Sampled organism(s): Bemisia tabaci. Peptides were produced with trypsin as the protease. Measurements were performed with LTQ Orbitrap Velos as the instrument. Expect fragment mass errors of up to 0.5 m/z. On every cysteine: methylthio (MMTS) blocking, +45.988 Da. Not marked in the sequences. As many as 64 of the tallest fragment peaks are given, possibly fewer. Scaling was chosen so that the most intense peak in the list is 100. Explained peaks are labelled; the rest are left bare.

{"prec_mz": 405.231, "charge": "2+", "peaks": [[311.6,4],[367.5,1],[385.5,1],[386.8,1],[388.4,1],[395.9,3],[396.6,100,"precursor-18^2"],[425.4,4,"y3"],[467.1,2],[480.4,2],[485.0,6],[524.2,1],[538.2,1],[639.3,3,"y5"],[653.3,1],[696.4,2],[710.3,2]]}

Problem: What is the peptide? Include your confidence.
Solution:
1) IGTIYSR | 99%

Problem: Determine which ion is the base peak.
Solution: Peak at m/z 396.6, assigned precursor-18^2: the whole peptide after loss of water.

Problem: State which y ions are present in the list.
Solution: y3 and y5.